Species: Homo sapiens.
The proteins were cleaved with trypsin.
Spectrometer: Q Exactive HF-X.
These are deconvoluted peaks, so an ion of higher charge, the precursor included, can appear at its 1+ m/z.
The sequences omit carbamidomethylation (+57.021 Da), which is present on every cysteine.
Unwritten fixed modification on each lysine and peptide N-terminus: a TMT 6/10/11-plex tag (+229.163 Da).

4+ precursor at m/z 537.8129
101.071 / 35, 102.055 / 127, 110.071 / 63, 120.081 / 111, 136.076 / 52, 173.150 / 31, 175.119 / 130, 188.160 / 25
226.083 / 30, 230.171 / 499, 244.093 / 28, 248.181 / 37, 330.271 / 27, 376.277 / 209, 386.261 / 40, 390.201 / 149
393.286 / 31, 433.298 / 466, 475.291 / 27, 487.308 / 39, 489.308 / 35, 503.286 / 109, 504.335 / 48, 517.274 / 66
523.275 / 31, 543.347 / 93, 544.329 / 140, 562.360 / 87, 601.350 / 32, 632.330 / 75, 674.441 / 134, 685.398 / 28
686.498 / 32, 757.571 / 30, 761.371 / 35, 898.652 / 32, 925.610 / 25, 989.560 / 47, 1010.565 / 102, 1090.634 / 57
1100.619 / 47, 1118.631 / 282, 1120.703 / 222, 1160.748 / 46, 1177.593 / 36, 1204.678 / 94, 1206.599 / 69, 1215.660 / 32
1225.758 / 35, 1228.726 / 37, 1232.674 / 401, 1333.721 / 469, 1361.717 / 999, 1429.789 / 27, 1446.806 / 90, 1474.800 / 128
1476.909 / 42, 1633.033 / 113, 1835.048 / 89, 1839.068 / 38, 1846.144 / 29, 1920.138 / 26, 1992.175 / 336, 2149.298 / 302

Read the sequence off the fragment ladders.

Converting the precursor at m/z 537.8129 (4+) to neutral mass gives 2147.222 Da.

y ladder (C-terminus first), start = water + proton (19.018):
y1 376.277: +357.259 = K(+229.16)
y2 433.298: +57.021 = G
y4 674.441: +241.143 = maybe L/I + Q; order not shown
MH+ minus the last y ion: 1473.79 = a stretch that the mass alone does not identify

b ladder, starting at 1.007 for a proton, read from the N-terminus:
b1 390.201: +389.194 = C(+57.02) with the terminal +229.16
b2 503.286: +113.085 = L/I
b3 632.330: +129.044 = E
b4 761.371: +129.041 = E
b5 1118.631: +357.260 = K(+229.16)
b6 1232.674: +114.043 = N
b7 1361.717: +129.043 = E
b8 1474.800: +113.083 = L/I

From these steps alone: CLEEKNEL{241.143}GK. Any L could be I.

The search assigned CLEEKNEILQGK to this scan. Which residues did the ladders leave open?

The gap of 241.143 is LQ, calculated 241.143.
The whole peptide comes to 2147.223 Da, against 2147.222 measured.

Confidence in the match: firm, 99%
Identified fragments: imm. Q = 101.071, imm. E = 102.055, internal NE-H2O = 226.083, tag ion = 230.171, internal NE = 244.093, y1 = 376.277, b1 = 390.201, y2 = 433.298, a2 = 475.291, internal EK = 487.308, b2 = 503.286, y3-H2O = 543.347, y3-NH3 = 544.329, internal EKN = 601.350, b3 = 632.330, y4 = 674.441, b4 = 761.371, a5 = 1090.634, b5-H2O = 1100.619, b5 = 1118.631, a6 = 1204.678, b6 = 1232.674, a7 = 1333.721, b7 = 1361.717, a8 = 1446.806, b8 = 1474.800